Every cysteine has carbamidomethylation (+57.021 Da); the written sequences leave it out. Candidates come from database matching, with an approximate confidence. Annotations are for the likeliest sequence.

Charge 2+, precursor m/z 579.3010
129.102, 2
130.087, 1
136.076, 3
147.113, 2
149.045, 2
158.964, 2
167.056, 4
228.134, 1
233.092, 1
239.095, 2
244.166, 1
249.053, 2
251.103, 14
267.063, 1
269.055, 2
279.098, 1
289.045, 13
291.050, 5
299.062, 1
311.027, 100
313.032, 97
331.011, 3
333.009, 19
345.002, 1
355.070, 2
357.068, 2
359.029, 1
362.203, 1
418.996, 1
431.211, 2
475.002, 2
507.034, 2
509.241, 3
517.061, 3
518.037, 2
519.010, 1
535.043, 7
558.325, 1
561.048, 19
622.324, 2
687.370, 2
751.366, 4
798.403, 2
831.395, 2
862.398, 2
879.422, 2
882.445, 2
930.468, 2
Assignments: y1 +K = 147.11 | y7 = 831.40 | y8 +V = 930.47 | b3 +AGV = 228.13 | b9 = 882.45 | y1-H2O = 129.10 | y1-NH3 = 130.09
Ranking:
1. AGVVGPELHEK and a sodium ion in place of a proton (+21.982 Da), position not fixed by the fragments | low

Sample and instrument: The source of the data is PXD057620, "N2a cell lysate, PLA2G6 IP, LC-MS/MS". This sample is of Mus musculus origin. Recorded for this sample: strain: N2a; material: cell lysate; treatment: IgG control pull-down; medium: DMEM with 10% fetal bovine serum; extract: co-immunoprecipitation, in-gel trypsin digest. The digest was prepared with trypsin. Which instrument and fragmentation? Q Exactive and HCD.